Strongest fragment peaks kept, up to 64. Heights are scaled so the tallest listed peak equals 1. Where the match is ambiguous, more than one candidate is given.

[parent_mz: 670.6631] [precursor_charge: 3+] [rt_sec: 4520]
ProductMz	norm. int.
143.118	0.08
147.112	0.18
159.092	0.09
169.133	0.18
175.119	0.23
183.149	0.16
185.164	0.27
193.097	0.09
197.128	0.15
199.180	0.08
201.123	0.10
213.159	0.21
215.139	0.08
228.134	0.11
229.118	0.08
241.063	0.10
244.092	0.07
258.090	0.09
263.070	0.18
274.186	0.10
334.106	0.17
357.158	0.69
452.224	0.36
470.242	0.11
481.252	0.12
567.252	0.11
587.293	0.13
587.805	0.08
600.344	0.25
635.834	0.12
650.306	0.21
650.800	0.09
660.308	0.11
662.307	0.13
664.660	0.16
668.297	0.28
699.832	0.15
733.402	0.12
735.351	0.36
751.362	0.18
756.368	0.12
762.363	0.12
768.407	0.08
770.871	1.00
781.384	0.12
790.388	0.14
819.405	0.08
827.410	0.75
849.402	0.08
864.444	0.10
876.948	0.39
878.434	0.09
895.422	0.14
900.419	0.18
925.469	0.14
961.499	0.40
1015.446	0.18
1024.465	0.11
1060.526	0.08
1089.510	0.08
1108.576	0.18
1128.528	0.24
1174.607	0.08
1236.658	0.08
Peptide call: C(cam)PVIAAVGPVENLTDYNR plus a sodium ion in place of a proton (+21.982 Da), site not determined, 90%
Protein's organism: Nasonia vitripennis
Neutral mass: 2008.967 Da
Fragment ions: 175.119: y1, 452.224: y3, 567.252: y4, 668.297: y5, 781.384: y6, 895.422: y7, 650.306: y11++, 699.832: y12++, 735.351: y13++, 770.871: y14++, 827.410: y15++, 876.948: y16++, 925.469: y17++, 258.090: b2, 357.158: b3, 470.242: b4, 768.407: b8, 762.363: y14-NH3++, 664.660: precursor-H2O+++, 169.133: int PV-CO, 185.164: int VI-CO, 197.128: int PV, 213.159: int VI, 215.139: int LT, 228.134: int NL

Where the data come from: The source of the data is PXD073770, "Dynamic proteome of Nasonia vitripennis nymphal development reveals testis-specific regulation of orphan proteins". Sample from Nasonia vitripennis. Digestion of the proteins employed trypsin. MS instrument: Q Exactive HF.